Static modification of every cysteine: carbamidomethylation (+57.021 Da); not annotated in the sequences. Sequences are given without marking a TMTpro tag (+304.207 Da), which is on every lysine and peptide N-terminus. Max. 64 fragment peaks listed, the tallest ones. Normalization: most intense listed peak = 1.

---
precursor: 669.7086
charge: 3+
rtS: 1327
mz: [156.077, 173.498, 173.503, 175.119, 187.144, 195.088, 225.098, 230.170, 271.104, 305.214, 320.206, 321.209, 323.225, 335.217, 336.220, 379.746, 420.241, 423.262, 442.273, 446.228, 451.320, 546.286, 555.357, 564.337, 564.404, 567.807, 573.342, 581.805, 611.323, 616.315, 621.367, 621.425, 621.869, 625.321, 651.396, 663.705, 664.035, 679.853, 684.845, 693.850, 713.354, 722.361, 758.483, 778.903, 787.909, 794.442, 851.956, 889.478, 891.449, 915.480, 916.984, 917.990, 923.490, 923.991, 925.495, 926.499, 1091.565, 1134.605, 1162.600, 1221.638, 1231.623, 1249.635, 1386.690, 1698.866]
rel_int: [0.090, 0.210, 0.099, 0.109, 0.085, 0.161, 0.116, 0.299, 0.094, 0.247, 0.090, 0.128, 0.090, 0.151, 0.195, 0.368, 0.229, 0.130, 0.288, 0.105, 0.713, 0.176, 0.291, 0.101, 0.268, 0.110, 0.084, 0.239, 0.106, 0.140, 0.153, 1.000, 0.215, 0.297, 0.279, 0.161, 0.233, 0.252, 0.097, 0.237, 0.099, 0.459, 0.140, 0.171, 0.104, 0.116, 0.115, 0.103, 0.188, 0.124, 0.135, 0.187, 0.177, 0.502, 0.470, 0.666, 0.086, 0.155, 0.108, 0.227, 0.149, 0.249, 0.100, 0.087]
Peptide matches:
1. DREGEVTASHGLK | 99%
Theoretical neutral mass: 2006.1042 Da | Precursor error: -0.1 ppm | From protein: FRY microtubule binding protein (Fry, A0A096MKB4)
Fragment annotation: 451.32 y1 +K | 564.40 y2 +L | 621.43 y3 +G | 758.48 y4 +H | 379.75 y4^2 | 423.26 y5^2 +S | 794.44 y12^2 | 420.24 b1 +D | 891.45 b5 | 446.23 b5^2 | 1091.57 b7 +VT | 546.29 b7^2 | 1162.60 b8 +A | 581.81 b8^2 | 1249.64 b9 +S | 625.32 b9^2 | 1386.69 b10 +H | 693.85 b10^2 | 722.36 b11^2 +G | 778.90 b12^2 +L | 1231.62 b9-18 | 616.32 b9-18^2 | 684.85 b10-18^2 | 713.35 b11-18^2 | 1134.61 a8 | 1221.64 a9 | 663.71 p-18^3 | 664.04 p-17^3 | 195.09 internal HG | 225.10 internal SH | 305.21 whole tag

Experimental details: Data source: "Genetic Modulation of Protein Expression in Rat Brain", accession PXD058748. The sample comes from Rattus norvegicus. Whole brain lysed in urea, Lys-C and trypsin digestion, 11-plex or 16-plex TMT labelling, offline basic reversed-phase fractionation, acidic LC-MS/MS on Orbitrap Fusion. Recorded for this sample: material: whole brain. Enzyme used for proteolysis: trypsin. The fragmentation method was HCD, and the measurements were made on Orbitrap Fusion.